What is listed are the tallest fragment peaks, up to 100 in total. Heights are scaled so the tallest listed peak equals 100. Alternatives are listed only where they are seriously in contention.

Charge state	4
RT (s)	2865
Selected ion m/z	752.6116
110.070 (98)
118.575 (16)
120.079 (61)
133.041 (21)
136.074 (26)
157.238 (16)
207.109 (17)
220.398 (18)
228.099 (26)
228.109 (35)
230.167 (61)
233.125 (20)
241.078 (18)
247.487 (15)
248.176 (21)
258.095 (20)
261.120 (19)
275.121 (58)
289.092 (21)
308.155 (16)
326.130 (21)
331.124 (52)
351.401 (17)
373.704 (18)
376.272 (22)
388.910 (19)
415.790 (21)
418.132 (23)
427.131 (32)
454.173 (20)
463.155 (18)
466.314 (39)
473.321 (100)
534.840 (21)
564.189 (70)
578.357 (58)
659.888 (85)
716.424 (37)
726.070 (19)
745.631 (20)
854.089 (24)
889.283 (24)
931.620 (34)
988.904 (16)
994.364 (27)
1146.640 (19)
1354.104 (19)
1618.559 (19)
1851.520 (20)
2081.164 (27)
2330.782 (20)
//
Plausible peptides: {"HHC[+57.0215]EPYTSFC[+57.0215]QEIYSHTK[+229.1629]PK[+229.1629]": "99%"}
Modifications: carbamidomethylation on C3, carbamidomethylation on C10, a TMT 6/10/11-plex tag on K18 and a TMT 6/10/11-plex tag on K20 | Chemical formula: C128[13C]8H201N33[15N]2O38S2 | Monoisotopic mass: 3006.4522 Da | Precursor error: -11.6 ppm | Backbone bonds with an ion: 11 of 19 | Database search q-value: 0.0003 | Residues whose order the peaks leave open: C3-E4, Y6-E12
Ion assignments: 376.272 -> y(1) +K[+229.1629], 473.321 -> y(2) +P, 415.790 -> y(3)++ +K[+229.1629], 931.620 -> y(4) +T, 466.314 -> y(4)++, 534.840 -> y(5)++ +H, 578.357 -> y(6)++ +S, 659.888 -> y(7)++ +Y, 716.424 -> y(8)++ +I, 275.121 -> b(2) +HH, 564.189 -> b(4) +C[+57.0215]E, 331.124 -> b(5)++ +P, 454.173 -> b(7)-H2O++, 994.364 -> b(8)-H2O, 233.125 -> internal PY-CO, 261.120 -> internal PY, 289.092 -> internal C[+57.0215]Q, 418.132 -> internal C[+57.0215]QE, 427.131 -> internal HC[+57.0215]E, 110.070 -> immonium H, 120.079 -> immonium F, 133.041 -> immonium C(cam), 136.074 -> immonium Y, 230.167 -> cleaved tag

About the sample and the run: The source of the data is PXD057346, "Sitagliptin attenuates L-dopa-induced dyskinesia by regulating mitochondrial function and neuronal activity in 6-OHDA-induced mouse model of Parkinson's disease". The biological material was derived from Mus musculus. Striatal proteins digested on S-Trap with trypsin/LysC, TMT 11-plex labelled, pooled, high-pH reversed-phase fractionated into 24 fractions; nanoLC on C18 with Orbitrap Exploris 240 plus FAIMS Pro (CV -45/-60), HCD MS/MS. Conditions of this sample: run type: fraction series; material: striatum; mixed conditions: vehicle + L-dopa and sitagliptin + L-dopa; fraction: fraction 03. Enzyme used for proteolysis: trypsin. Tandem mass spectra were obtained on Orbitrap Exploris 240 by means of HCD fragmentation.